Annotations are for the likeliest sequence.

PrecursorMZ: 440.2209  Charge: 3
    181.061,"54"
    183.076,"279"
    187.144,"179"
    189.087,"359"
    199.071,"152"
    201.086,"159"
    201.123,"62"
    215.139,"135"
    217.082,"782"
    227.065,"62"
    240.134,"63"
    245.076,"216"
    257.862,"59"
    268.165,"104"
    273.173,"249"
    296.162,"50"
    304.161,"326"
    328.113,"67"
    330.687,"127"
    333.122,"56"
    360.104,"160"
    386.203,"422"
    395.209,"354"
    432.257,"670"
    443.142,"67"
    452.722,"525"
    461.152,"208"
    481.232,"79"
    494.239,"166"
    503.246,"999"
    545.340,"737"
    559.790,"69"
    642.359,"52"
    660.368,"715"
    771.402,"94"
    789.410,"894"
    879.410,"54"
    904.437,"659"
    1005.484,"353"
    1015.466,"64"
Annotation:
  304.161 y2+
  432.257 y3+
  545.340 y4+
  273.173 y4++
  660.368 y5+
  330.687 y5++
  789.410 y6+
  395.209 y6++
  904.437 y7+
  452.722 y7++
  1005.484 y8+
  503.246 y8++
  559.790 y9++
  201.086 b2+
  642.359 y5-H2O+
  771.402 y6-H2O+
  386.203 y6-H2O++
  494.239 y8-H2O++
  183.076 b2-H2O+
  296.162 b3-H2O+
  187.144 IT-CO internal
  189.087 TD-CO internal
  199.071 TD-H2O internal
  215.139 IT internal
  217.082 TD internal
  227.065 DE-H2O internal
  245.076 DE internal
  360.104 DED internal
  461.152 TDED internal
Proposed peptide: EAITDEDLKER - very high, 99%
Mods: none | Calculated monoisotopic mass: 1317.6412 Da | Mass error: -0.3 ppm | Explained intensity: 93% | Source protein: Ribonuclease R (rnr, Q8KF23) | Position in protein: 239-249 | Organism: Chlorobaculum tepidum

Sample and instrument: In terms of species, the sample is from Chlorobaculum tepidum TLS. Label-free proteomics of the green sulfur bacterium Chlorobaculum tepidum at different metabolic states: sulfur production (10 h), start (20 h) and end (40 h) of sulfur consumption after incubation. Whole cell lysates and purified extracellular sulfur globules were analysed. Experimental condition: material: whole cell lysate; time: 20 hours post incubation. Enzyme used for proteolysis: trypsin. Precursor fragmentation: HCD.